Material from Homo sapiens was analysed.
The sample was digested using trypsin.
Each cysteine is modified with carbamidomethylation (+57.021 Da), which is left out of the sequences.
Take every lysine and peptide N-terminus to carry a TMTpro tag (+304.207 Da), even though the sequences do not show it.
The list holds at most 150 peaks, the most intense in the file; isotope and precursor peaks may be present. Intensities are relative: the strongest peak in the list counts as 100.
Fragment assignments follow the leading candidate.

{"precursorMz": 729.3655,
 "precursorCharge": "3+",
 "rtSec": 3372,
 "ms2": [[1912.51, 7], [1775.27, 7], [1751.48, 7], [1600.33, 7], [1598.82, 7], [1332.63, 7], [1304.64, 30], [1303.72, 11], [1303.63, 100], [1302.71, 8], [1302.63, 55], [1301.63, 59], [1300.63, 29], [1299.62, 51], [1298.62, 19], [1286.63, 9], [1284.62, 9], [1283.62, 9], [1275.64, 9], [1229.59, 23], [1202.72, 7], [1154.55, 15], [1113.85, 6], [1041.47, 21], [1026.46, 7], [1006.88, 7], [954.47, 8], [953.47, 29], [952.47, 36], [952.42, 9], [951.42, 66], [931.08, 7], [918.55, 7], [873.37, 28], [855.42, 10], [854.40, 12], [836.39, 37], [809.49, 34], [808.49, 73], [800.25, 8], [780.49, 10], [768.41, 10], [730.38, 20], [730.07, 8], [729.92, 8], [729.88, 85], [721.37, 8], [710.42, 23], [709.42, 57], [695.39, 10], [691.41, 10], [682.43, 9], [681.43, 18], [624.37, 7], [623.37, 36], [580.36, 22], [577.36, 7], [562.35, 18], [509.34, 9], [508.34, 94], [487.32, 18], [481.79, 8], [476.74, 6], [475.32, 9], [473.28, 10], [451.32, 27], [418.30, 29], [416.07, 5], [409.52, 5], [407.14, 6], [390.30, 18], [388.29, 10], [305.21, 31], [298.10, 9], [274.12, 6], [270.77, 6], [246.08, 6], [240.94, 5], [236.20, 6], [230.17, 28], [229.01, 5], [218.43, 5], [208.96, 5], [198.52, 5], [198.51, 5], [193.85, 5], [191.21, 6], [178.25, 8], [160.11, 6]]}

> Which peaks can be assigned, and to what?
ion	m/z
y_1 +K	451.32
y_2 +E	580.36
y_3 +D	695.39
y_5 +PC	952.47
y_5^2+	476.74
b_1 +L	418.30
b_2 +G	475.32
b_3 +S	562.35
b_4 +F	709.42
b_5 +V	808.49
b_6^2+ +H	473.28
b_4-H2O	691.41
a_1	390.30
a_4	681.43
a_5	780.49
tag ion	305.21
a_4 isotope	682.43
b_4 isotope	710.42
b_5 isotope	809.49
y_5 isotope	953.47
y_5 2nd isotope	954.47

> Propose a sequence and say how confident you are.
LGSFVHCEPCDEK, probability 99%